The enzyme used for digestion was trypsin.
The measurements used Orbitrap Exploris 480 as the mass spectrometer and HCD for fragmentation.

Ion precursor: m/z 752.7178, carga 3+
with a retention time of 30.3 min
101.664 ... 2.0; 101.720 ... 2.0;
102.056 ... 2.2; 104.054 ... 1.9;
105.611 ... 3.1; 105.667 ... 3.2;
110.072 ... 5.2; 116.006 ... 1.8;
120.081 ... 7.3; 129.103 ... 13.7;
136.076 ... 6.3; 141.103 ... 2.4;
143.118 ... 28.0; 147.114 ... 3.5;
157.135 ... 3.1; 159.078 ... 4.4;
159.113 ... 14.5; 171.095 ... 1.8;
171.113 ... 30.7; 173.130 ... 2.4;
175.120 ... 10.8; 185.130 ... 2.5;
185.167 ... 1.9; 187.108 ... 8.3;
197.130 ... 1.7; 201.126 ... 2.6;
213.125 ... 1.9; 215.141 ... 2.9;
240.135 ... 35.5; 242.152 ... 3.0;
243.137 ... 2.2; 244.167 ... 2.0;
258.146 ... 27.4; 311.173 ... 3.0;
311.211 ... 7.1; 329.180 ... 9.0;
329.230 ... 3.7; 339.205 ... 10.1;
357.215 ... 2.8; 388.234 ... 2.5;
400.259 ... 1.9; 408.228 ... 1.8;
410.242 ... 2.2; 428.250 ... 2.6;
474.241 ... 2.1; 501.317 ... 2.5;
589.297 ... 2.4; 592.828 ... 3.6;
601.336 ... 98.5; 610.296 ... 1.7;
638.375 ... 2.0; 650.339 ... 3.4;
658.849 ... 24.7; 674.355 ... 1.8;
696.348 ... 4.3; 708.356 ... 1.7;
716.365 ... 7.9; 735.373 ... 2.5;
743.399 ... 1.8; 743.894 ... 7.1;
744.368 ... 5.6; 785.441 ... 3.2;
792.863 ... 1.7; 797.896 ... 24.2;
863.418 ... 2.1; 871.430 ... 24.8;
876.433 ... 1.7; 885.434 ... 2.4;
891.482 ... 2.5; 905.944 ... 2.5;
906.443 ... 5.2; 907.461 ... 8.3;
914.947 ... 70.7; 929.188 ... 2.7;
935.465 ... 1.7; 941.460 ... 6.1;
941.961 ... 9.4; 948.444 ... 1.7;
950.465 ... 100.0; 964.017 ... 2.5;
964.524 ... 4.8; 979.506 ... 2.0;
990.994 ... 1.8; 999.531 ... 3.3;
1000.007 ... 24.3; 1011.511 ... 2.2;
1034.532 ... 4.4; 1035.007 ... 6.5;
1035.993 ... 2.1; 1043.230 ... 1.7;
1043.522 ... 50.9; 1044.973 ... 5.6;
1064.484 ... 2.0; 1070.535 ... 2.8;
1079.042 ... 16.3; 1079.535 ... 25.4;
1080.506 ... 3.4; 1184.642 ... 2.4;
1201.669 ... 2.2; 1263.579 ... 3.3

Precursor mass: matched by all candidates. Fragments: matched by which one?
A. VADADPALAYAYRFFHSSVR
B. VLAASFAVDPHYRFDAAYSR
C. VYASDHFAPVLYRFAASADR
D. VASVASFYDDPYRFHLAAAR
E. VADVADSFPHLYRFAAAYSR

The answer is VASVASFYDDPYRFHLAAAR, option D. Per candidate, the matched b and y ions number 6 for A, 2 for B, 2 for C, 20 for D and 4 for E.

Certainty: 99%
Annotation: 175.120 (y1), 388.234 (y4), 501.317 (y5), 638.375 (y6), 785.441 (y7), 1201.669 (y10), 601.336 (y10^2), 658.849 (y11^2), 716.365 (y12^2), 797.896 (y13^2), 871.430 (y14^2), 914.947 (y15^2), 950.465 (y16^2), 1000.007 (y17^2), 1043.522 (y18^2), 1079.042 (y19^2), 171.113 (b2), 258.146 (b3), 357.215 (b4), 428.250 (b5), 1184.642 (y10-NH3), 592.828 (y10-NH3^2), 650.339 (y11-NH3^2), 905.944 (y15-H2O^2), 941.460 (y16-H2O^2), 941.961 (y16-NH3^2), 990.994 (y17-H2O^2), 1035.007 (y18-NH3^2), 240.135 (b3-H2O), 339.205 (b4-H2O), 410.242 (b5-H2O), 143.118 (a2), 400.259 (a5), 157.135 (internal-LA-CO), 159.078 (internal-AS), 159.113 (internal-SV-CO), 185.130 (internal-LA), 187.108 (internal-SV), 110.072 (immonium H), 120.081 (immonium F), 136.076 (immonium Y), 906.443 (y15-H2O^2+i), 1079.535 (y19^2+i)